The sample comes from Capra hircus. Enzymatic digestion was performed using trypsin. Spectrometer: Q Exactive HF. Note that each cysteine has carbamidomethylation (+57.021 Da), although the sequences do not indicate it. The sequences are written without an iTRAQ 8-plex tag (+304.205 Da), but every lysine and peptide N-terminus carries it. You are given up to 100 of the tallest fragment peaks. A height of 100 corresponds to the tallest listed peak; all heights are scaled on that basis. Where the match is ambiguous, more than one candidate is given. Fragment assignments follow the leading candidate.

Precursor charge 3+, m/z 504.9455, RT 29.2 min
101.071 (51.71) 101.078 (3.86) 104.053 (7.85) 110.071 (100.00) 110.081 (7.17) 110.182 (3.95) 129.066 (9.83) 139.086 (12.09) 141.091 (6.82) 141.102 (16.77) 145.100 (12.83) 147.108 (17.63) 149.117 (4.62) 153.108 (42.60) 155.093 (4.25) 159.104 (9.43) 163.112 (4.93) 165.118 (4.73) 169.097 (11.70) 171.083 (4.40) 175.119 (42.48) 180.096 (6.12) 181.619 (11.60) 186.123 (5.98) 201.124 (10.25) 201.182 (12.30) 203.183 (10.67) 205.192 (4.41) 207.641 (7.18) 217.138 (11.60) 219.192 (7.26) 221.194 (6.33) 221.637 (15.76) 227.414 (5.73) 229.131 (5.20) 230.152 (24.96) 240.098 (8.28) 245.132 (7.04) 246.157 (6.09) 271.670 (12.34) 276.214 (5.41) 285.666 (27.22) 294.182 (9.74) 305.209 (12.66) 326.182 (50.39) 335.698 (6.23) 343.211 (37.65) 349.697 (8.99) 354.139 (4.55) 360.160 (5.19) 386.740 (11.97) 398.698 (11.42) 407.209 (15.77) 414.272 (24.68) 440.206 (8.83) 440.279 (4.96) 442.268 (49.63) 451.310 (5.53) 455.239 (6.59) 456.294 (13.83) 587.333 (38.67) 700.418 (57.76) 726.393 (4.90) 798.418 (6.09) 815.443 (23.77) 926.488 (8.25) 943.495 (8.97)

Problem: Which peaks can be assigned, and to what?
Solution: immonium Q = 101.071 | immonium M = 104.053 | immonium H = 110.071 | internal PA-CO = 141.102 | internal PA = 169.097 | y1 = 175.119 | internal IM-CO = 217.138 | b1²⁺ = 221.637 | y2-NH3 = 229.131 | internal IM = 245.132 | y2 = 246.157 | b2²⁺ = 285.666 | tag ion = 305.209 | y3-NH3 = 326.182 | y3 = 343.211 | b3²⁺ = 349.697 | internal N[Deamidated]IM = 360.160 | b4-NH3²⁺ = 398.698 | b4²⁺ = 407.209 | a1 = 414.272 | b1 = 442.268 | b5-NH3²⁺ = 455.239 | y4 = 456.294 | y5 = 587.333 | y6 = 700.418 | y7-NH3 = 798.418 | y7 = 815.443 | b5 = 926.488 | y8 = 943.495

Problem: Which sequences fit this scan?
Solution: HQQN[Deamidated]IMIPAR - near certain, 99%

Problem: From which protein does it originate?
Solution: Complement C3 (C3, A0A452DX18), residues 883 to 892.

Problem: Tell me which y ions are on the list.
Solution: y1, y2, y3, y4, y5, y6, y7 and y8.

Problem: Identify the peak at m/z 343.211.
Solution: m/z 343.211 corresponds to y3, i.e. the last 3 residues (PAR), charge 1+.

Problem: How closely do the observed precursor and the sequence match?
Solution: The computed m/z is 504.9468; the error is therefore -2.6 ppm.